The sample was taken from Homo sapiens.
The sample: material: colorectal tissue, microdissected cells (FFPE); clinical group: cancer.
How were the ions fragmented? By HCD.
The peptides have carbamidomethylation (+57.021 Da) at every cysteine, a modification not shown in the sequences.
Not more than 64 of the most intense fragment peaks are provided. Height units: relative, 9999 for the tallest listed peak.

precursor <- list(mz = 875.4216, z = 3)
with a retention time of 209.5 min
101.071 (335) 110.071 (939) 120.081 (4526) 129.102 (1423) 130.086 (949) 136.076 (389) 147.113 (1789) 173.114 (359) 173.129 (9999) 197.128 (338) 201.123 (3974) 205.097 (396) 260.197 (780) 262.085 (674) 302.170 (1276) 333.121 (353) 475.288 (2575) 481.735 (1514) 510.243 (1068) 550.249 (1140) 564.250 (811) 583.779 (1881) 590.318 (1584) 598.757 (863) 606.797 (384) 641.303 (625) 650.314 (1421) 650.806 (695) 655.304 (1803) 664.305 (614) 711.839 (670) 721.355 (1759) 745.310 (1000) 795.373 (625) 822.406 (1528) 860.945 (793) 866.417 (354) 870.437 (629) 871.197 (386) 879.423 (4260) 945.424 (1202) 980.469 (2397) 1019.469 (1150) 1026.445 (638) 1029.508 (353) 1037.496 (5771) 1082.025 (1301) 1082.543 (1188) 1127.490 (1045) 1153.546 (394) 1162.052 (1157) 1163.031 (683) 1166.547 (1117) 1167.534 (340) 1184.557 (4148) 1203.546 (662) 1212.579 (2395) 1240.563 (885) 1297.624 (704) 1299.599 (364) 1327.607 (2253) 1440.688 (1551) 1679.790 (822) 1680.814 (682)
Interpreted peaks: {"immonium Q": 101.07, "immonium H": 110.07, "immonium F": 120.08, "y1-H2O": 129.10, "y1-NH3": 130.09, "y1": 147.11, "a2": 173.13, "b2": 201.12, "internal-FG": 205.10, "y2": 260.20, "internal-TC": 262.09, "b3": 302.17, "internal-TCA": 333.12, "y4": 475.29, "y9-H2O++": 481.74, "y10-H2O++": 510.24, "y11-H2O++": 583.78, "y5": 590.32, "b11-H2O++": 598.76, "b12-H2O++": 655.30, "b12++": 664.31, "b13-H2O++": 711.84, "y6": 721.36, "y7": 822.41, "y8": 879.42, "b8": 945.42, "y9": 980.47, "y10-H2O": 1019.47, "y10": 1037.50, "y20++": 1082.03, "y21-NH3++": 1153.55, "y21++": 1162.05, "y11-H2O": 1166.55, "y11-NH3": 1167.53, "y11": 1184.56, "y22-H2O++": 1203.55, "y22++": 1212.58, "y12": 1297.62, "b12": 1327.61, "b13": 1440.69}
Rank 1: SLTCAQFHPDGLIFGTGTMDSQIK
Confidence in the match: almost certain
PTMs: only the fixed ones; Theoretical neutral mass: 2623.2411 Da; Mass error: +0.7 ppm; Bond coverage: 15 of 23; Taxon: Homo sapiens; Stretches of unproven order: S1-L2, A5-H8, P9-L12, S21-Q22